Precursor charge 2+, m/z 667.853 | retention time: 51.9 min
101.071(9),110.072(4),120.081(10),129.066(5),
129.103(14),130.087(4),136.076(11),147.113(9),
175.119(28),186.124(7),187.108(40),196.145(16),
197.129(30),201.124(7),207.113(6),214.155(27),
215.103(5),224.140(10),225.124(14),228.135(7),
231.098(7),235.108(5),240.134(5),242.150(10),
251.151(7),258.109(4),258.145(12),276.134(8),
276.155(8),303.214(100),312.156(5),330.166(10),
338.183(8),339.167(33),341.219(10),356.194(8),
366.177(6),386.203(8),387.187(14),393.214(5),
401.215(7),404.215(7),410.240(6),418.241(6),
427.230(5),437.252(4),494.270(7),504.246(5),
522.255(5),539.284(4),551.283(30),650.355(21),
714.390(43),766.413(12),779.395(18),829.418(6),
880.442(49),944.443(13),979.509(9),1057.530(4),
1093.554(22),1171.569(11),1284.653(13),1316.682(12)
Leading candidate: QLNVTEVFQEK (prob. 99%)
Calculated mass: 1333.6878 Da; Intensity explained: 51%; Backbone bonds with an ion: 9 of 10; Order not shown by the fragments: Q1-L2
Marked peaks: 101.07 [a1], 120.08 [immonium F], 129.10 [y1-H2O], 130.09 [y1-NH3], 147.11 [y1], 201.12 [VT internal], 214.16 [a2], 224.14 [b2-H2O], 225.12 [b2-NH3], 228.14 [LN internal], 231.10 [TE internal], 242.15 [b2], 258.11 [QE internal], 258.15 [y2-H2O], 276.13 [FQ internal], 276.16 [y2], 312.16 [VTE-H2O internal], 330.17 [VTE internal], 338.18 [b3-H2O], 339.17 [b3-NH3], 356.19 [b3], 386.20 [y3-H2O], 387.19 [y3-NH3], 404.22 [y3], 437.25 [b4-H2O], 504.25 [EVFQ internal], 539.28 [b5-NH3], 551.28 [y4], 650.36 [y5], 766.41 [b7-H2O], 779.40 [y6], 880.44 [y7], 979.51 [y8], 1093.55 [y9], 1171.57 [b10-NH3]
Further peaks fit a co-eluting peptide: DVGDESILNIDDPEKANR, 3+, precursor 667.33. Ions: 175.12 [y1], 215.10 [b2], 714.39 [y6], 829.42 [y7], 944.44 [y8], 1057.53 [y9], 1284.65 [y11]

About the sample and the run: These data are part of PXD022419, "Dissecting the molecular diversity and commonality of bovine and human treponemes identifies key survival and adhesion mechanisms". Experimental condition: organism: Treponema phagedenis; material: cell pellet. Proteolysis: trypsin. MS used: Q Exactive.